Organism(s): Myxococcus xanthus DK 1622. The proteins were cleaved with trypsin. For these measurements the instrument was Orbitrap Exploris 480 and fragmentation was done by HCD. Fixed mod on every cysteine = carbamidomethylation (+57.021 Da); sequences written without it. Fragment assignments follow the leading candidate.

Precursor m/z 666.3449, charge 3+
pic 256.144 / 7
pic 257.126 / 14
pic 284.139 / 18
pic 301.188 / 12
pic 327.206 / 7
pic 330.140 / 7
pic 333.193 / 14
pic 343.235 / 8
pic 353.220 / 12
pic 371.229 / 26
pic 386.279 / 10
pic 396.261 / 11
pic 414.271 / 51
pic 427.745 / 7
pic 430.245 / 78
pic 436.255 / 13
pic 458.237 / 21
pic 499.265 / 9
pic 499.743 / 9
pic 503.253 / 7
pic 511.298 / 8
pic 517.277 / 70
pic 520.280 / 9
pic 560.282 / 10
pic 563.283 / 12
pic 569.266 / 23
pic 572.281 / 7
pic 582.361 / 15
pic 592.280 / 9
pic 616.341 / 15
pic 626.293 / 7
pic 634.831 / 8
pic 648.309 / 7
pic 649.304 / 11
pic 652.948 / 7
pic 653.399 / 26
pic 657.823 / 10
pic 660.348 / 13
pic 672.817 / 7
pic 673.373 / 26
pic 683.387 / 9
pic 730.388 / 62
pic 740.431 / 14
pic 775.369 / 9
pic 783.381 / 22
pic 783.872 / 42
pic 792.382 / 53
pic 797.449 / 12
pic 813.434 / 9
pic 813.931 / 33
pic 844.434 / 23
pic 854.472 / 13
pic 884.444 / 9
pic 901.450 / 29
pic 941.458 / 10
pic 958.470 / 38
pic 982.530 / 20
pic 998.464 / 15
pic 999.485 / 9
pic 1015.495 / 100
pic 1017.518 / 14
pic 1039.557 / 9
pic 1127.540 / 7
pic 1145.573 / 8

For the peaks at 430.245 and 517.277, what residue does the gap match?
The separation is 87.032, consistent with serine (S) at residue mass 87.032.

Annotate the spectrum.
y2 +WK (333.193), y3 +P (430.245), y4 +S (517.277), y5 +V (616.341), y6 +G (673.373), y7 +G (730.388), y8 +N (844.434), y9 +G (901.450), y10 +G (958.470), y11 +G (1015.495), y12++ +Q (572.281), y15++ +SGG (672.817), y18++ +PAA (792.382), b3 +AKT (301.188), b4 +L (414.271), b6 +PA (582.361), b7 +A (653.399), b7++ (327.206), b8 +S (740.431), b9 +G (797.449), b10 +G (854.472), b10++ (427.745), b11 +Q (982.530), b12 +G (1039.557), b12++ (520.280), y4-H2O (499.265), y10-NH3 (941.458), y11-NH3 (998.464), y11-NH3++ (499.743), y12-H2O++ (563.283), y13-NH3++ (592.280), y18-H2O++ (783.381), y18-NH3++ (783.872), b4-H2O (396.261), a4 (386.279), parent-H2O+++ (660.348), internal PW-CO (256.144), internal PW (284.139), internal SGGQ (330.140), internal KTL (343.235), internal LPAA (353.220)

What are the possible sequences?
AKTLPAASGGQGGGNGGVSPWK
Est. probability: 99%

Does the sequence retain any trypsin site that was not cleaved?
1 found, after K2.

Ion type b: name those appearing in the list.
b3, b4, b6, b7, b8, b9, b10, b11 and b12.

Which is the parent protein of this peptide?
Propionyl-CoA carboxylase, alpha subunit (pccA, Q1DDA2), residues 477 to 498.

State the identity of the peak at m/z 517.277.
The ion at m/z 517.277 is y4, corresponding to the last 4 residues (SPWK), charge 1+.